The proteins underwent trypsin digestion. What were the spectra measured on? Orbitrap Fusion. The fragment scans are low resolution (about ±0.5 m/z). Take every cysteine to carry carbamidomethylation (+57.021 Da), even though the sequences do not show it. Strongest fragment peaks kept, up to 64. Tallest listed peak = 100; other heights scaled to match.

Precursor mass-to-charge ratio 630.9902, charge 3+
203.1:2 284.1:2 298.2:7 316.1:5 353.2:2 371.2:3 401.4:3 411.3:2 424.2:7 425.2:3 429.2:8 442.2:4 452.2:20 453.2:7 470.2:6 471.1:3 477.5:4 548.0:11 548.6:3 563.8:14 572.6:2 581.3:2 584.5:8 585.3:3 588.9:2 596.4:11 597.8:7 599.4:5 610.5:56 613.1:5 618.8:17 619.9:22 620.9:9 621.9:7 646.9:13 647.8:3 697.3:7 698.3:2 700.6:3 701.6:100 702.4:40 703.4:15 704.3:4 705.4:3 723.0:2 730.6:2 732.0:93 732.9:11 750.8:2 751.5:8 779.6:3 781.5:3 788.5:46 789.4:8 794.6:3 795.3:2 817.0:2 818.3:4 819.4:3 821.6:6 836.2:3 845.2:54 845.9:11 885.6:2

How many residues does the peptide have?
17 residues long.

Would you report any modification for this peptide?
No modifications to list.

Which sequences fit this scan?
TTLLGLTSNHGVTEYER (99%)

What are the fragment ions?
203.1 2 b2
284.1 2 n/a
298.2 7 b3-H2O
316.1 5 b3
353.2 2 n/a
371.2 3 n/a
401.4 3 n/a
411.3 2 b4-H2O
424.2 7 n/a
425.2 3 n/a
429.2 8 b4
442.2 4 n/a
452.2 20 n/a
453.2 7 n/a
470.2 6 n/a
471.1 3 n/a
477.5 4 n/a
548.0 11 n/a
548.6 3 n/a
563.8 14 y15+++
572.6 2 n/a
581.3 2 b6-H2O
584.5 8 n/a
585.3 3 n/a
588.9 2 n/a
596.4 11 y4 or y10++
597.8 7 n/a
599.4 5 b6
610.5 56 n/a
613.1 5 n/a
618.8 17 n/a
619.9 22 n/a
620.9 9 n/a
621.9 7 n/a
646.9 13 y11++
647.8 3 n/a
697.3 7 y5
698.3 2 y5 iso1
700.6 3 n/a
701.6 100 n/a
702.4 40 n/a
703.4 15 n/a
704.3 4 n/a
705.4 3 n/a
723.0 2 n/a
730.6 2 n/a
732.0 93 y13++
732.9 11 n/a
750.8 2 n/a
751.5 8 n/a
779.6 3 n/a
781.5 3 n/a
788.5 46 y14++
789.4 8 n/a
794.6 3 b15++
795.3 2 n/a
817.0 2 n/a
818.3 4 n/a
819.4 3 n/a
821.6 6 n/a
836.2 3 n/a
845.2 54 y15++
845.9 11 n/a
885.6 2 n/a

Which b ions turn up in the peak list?
b2, b3, b4, b6 and b15.